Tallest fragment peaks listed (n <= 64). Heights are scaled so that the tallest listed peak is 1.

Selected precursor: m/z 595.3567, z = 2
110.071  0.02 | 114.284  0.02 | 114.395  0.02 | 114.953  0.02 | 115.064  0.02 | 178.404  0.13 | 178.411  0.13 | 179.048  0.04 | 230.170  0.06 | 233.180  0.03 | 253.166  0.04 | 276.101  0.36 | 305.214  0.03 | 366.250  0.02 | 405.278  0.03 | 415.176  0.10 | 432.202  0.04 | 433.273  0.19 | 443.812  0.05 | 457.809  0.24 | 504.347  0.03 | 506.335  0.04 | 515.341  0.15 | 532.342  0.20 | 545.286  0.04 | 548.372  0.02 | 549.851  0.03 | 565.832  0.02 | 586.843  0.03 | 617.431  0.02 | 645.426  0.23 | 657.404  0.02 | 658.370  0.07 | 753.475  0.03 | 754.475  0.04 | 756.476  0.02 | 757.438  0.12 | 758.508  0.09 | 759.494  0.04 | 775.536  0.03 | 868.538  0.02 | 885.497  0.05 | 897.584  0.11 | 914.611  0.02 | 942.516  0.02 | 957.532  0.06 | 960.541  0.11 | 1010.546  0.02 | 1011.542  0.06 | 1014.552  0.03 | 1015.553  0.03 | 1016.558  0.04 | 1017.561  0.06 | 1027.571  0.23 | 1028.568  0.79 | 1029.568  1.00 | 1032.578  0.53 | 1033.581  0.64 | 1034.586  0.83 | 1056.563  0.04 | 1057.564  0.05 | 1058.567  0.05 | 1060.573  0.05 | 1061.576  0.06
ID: (+304.21)-QVLIRPC(+57.02) (confidence 99%)
Mods: a TMTpro tag on the N-terminus and carbamidomethylation on C7; Molecular formula: C46[13C]7H93N13[15N]2O13S; Monoisotopic mass: 1188.6974 Da; Backbone bonds with an ion: 6 of 6; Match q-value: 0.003; Protein: Small ribosomal subunit protein uS8 (RPS15A, P62244); Protein positions: 24-30; Peptide ends: one end was not made by the enzyme; Stretches of unproven order: none
Explained peaks: y2 276.101, b5^2 457.809, b3 645.426, b2 532.342, b1 433.273, y6 757.438, b5-NH3 897.584, y3-NH3 415.176, b4 758.508, y5 658.370, y3 432.202, y1 179.048, b6^2 506.335, y4 545.286, p-NH3^2 586.843, intact tag 305.214, a1 405.278, a2 504.347, a3 617.431, b5 914.611

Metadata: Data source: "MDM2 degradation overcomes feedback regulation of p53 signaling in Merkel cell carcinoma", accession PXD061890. Sample from Homo sapiens. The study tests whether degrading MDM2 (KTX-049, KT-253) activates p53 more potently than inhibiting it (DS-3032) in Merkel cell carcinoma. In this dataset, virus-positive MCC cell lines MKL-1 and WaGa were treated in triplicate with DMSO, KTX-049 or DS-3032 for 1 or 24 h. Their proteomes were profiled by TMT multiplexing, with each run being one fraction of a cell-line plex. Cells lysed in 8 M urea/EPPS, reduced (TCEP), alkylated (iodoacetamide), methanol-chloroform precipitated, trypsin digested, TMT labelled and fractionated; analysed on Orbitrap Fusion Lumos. Peptides were produced with trypsin as the protease. Instrument: Orbitrap Fusion Lumos, HCD.